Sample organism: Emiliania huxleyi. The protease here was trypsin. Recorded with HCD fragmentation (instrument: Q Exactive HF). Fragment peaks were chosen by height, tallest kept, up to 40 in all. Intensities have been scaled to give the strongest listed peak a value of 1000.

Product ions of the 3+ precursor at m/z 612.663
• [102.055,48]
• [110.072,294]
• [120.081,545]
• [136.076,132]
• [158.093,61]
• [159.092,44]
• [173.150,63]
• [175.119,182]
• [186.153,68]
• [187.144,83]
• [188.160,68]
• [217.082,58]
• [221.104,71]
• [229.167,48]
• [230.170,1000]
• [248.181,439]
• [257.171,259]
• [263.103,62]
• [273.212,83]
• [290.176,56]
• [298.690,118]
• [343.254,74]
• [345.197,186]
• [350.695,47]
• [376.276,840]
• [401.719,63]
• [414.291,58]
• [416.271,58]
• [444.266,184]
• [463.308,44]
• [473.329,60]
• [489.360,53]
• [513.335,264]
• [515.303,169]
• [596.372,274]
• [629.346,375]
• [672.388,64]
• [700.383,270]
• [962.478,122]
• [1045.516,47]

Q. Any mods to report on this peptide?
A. Yes, the peptide is modified: a TMT 6/10/11-plex tag on the N-terminus, oxidation on M10 and a TMT 6/10/11-plex tag on K12.

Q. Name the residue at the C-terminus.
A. Lysine [K].

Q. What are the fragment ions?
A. y1 = 376.28, y2 = 513.34, y2++ = 257.17, b1 = 345.20, b2 = 444.27, b3 = 515.30, b4 = 629.35, b5 = 700.38, b7 = 962.48, y3-CH4SO = 596.37, b8-H2O = 1045.52, a2 = 416.27, a5 = 672.39, internal-DT = 217.08, internal-FD = 263.10, imm H = 110.07, imm F = 120.08, whole tag = 230.17

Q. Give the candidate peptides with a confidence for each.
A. (tmt)-DVANAFDTIM(ox)HK(tmt)
Assignment confidence: high, 99%
Competing matches: none close

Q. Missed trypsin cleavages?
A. No, none.

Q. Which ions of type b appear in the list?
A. b1, b2, b3, b4, b5 and b7.

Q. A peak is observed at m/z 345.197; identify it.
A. Ion b1 is the peak at m/z 345.197: the first residue (D), charge 1+.

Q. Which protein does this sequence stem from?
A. NAD-dependent epimerase/dehydratase domain-containing protein (EHUX00137_LOCUS21521, A0A6V2S3L0), residues 249 to 260; it is shared, with other genes numbering 4.